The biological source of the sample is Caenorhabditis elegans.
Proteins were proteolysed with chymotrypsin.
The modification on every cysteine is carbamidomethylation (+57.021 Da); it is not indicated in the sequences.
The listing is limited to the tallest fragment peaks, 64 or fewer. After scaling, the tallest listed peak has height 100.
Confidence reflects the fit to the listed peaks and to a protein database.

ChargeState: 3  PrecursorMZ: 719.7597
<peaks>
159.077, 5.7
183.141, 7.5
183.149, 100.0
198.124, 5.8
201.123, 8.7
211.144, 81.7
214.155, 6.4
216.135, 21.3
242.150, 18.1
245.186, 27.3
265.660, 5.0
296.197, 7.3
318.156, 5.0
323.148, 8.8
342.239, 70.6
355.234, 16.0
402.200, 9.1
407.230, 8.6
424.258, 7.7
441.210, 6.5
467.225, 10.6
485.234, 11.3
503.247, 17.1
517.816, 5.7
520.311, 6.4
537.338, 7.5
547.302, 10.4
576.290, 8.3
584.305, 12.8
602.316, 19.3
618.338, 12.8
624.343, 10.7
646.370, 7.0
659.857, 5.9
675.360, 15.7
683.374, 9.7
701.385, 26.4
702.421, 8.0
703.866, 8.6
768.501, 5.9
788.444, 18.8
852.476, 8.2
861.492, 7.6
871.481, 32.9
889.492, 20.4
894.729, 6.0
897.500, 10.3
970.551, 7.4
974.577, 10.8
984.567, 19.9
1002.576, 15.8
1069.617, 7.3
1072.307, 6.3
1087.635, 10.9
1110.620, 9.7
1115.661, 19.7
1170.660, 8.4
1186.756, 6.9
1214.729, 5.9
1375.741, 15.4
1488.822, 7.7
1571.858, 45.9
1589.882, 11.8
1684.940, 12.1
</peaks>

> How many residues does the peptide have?
22 residues long.

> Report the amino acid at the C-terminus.
Leucine or isoleucine (L/I)

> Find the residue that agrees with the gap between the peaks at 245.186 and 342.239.
With a residue mass of 97.053, proline (P) matches the gap of 97.053.

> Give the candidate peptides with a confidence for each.
DASKTVVPVVGGHAGITIIPLL
Est. probability: 0.99

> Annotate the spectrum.
159.077	a2
242.150	AGI internal
245.186	y2
296.197	VVP internal
323.148	GGHA internal
342.239	y3
402.200	b4
485.234	b5-H2O
503.247	b5
547.302	b12-NH3++
584.305	b6-H2O
602.316	b6
624.343	b13++
659.857	b14++
683.374	b7-H2O
701.385	b7
897.500	b9
1110.620	b12
1375.741	b15
1488.822	b16
1571.858	b17-H2O
1589.882	b17
1684.940	b18-H2O

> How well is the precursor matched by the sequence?
Expected m/z 719.7596; deviation +0.2 ppm.